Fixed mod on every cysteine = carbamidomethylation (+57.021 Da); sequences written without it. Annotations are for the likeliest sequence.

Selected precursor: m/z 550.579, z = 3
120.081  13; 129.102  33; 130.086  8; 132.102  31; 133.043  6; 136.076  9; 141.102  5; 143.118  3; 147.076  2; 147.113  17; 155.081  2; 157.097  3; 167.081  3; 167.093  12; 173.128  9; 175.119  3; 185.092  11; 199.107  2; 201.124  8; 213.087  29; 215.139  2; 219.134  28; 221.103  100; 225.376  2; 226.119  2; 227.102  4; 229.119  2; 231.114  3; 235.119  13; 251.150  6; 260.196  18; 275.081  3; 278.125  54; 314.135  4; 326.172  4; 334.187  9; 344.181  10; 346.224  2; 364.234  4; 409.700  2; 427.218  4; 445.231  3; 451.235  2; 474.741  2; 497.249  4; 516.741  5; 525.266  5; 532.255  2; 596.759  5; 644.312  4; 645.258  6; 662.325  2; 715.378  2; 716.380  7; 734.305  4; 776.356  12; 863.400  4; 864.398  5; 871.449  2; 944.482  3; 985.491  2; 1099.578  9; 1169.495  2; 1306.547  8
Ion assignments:
132.102,y1
344.181,y3
235.119,b2
662.325,b6
516.741,b10++
596.759,b11++
1306.547,b12
229.119,y2-H2O
326.172,y3-H2O
644.312,b6-H2O
645.258,b12-NH3++
133.043,imm. C(cam)
Peptide: HPSKPDPSGECNPDL
Conf.: probable, 90%
Modified residues: only the fixed ones
Formula: C68H104N20O26S
Monoisotopic mass: 1648.7151 Da
Intensity explained: 16%
Source protein: Histone-binding protein RBBP4 (Rbbp4, Q60972)
Specificity: one end was not made by the enzyme

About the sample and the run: Sample: Mus musculus. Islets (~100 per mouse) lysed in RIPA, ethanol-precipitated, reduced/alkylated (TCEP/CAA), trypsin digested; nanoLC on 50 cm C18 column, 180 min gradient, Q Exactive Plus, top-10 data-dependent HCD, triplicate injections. The sample: strain: NOD; material: pancreatic islets. The proteins underwent trypsin digestion. Note that fragments of known charge are reported as if singly charged.